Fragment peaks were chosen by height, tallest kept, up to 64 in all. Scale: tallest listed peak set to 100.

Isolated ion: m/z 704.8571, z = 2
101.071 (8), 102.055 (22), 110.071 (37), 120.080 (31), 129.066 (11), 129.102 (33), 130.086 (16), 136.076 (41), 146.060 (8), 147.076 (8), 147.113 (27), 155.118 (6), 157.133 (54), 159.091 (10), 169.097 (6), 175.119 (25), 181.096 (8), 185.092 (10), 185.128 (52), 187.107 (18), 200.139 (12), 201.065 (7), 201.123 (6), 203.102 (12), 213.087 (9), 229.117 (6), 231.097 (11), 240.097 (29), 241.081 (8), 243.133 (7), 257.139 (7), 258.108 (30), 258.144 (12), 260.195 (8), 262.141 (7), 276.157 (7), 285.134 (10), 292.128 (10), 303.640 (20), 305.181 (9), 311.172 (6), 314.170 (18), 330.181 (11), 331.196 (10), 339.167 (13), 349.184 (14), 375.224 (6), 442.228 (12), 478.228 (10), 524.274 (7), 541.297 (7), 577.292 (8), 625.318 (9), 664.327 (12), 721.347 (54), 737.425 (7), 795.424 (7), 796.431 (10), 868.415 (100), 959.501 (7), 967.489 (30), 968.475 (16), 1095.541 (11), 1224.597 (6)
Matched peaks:
y1: 175.119
y3: 349.184
y4: 478.228
y5: 577.292
y6: 664.327
y7: 721.347
y8: 868.415
y9: 967.489
y10: 1095.541
y11: 1224.597
b2: 185.128
b3: 314.170
b4: 442.228
b5: 541.297
b5-NH3: 524.274
a2: 157.133
internal-SV-H2O: 169.097
internal-SV: 187.107
internal-VE-CO: 201.123
internal-VE: 229.117
internal-EQ-H2O: 240.097
internal-LE: 243.133
internal-EQ: 258.108
internal-FGS: 292.128
Q immonium: 101.071
E immonium: 102.055
F immonium: 120.080
Proposed sequence: ALEQVFGSVESSR 99%
Elemental formula: C60H97N17O22
Explained intensity: 57%
Bonds covered: 10 of 12
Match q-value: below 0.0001
Protein match: Paraneoplastic antigen Ma1 (PNMA1, Q8ND90)
Protein positions: 232-244
Species: Homo sapiens

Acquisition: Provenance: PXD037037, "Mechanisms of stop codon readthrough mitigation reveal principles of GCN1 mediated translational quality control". The study's record names Caenorhabditis elegans and Homo sapiens. Protease: trypsin. Which instrument and fragmentation? Q Exactive HF and HCD.